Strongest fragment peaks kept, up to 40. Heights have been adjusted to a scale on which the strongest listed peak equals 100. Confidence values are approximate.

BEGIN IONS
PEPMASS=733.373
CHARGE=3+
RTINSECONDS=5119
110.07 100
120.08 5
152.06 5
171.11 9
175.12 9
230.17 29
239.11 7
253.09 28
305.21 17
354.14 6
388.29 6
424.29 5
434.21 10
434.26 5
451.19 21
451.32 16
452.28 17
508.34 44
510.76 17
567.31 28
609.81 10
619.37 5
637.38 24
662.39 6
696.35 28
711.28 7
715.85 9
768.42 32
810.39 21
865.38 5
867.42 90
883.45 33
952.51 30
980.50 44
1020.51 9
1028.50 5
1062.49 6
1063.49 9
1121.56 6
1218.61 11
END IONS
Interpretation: (tmtpro)-FDENGLPTHDMEGK(tmtpro) 99%
Modified residues: a TMTpro tag on the N-terminus and a TMTpro tag on K14 | Calculated monoisotopic mass: 2197.0971 Da | Intensity explained: 88% | Backbone bonds with an ion: 13 of 13 | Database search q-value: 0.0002 | Protein: Cysteine--tRNA ligase, cytoplasmic (CARS1, P49589) | Protein positions: 701-714 | Taxon: Homo sapiens | Precursor neutral mass: 2197.097 Da
Annotation:
- 110.07: immonium H
- 120.08: immonium F
- 171.11: int GL
- 239.11: int TH
- 253.09: int HD
- 305.21: tag ion
- 354.14: int THD
- 424.29: a1
- 451.19: int PTHD
- 451.32: y1
- 452.28: b1
- 508.34: y2
- 510.76: y6++
- 567.31: b2
- 609.81: y8++
- 619.37: y3-H2O
- 637.38: y3
- 696.35: b3
- 711.28: int PTHDME
- 715.85: b10++
- 768.42: y4
- 810.39: b4
- 867.42: b5
- 883.45: y5
- 952.51: a6
- 980.50: b6
- 1020.51: y6
- 1121.56: y7
- 1218.61: y8

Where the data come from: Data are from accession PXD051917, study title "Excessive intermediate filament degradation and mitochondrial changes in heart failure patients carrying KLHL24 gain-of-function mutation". Material from Homo sapiens was analysed. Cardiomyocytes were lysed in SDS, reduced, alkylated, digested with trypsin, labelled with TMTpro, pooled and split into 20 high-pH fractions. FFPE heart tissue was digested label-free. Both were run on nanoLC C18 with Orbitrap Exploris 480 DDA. The digesting enzyme was trypsin. Mass spectrometer: Orbitrap Exploris 480. Fragmentation method: HCD.